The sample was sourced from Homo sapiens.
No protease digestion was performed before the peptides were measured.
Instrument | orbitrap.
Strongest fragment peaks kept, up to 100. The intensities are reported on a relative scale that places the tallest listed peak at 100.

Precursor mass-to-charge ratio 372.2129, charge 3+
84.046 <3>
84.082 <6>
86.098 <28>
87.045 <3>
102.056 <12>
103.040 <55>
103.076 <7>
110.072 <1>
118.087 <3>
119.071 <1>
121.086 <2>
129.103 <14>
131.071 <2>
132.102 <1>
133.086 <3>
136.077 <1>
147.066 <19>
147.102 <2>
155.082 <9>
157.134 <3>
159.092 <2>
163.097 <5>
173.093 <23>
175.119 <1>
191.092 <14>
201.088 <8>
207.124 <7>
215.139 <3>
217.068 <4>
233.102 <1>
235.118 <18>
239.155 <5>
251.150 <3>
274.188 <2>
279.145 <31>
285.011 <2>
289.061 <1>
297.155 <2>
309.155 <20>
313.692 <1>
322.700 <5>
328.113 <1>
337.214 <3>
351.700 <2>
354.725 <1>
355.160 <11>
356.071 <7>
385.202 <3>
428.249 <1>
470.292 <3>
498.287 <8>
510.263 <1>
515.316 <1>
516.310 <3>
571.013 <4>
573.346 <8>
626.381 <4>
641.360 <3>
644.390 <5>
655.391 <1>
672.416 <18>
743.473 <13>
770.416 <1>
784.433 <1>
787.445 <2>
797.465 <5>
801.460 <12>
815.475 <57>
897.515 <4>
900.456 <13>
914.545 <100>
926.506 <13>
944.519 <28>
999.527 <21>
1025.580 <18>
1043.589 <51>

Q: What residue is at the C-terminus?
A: Valine, i.e. V.

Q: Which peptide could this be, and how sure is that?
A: AELERLERV
Conf.: 0.99

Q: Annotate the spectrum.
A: y7+ (914.545); y8+ (1043.589); immonium L/I (86.098); a2+ (173.093); y5+ (672.416); y8-H2O+ (1025.580); y6+ (801.460); immonium E (102.056); b2+ (201.088); y7-NH3+ (897.515); y1+ (118.087); immonium E-H2O (84.046); y4+ (516.310); y2+ (274.188); y5-NH3+ (655.391); y6-NH3+ (784.433)

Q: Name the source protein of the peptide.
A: Serine/threonine-protein kinase tousled-like 1 (TLK1, Q9UKI8), residues 419 to 427 (shared; other genes: 1).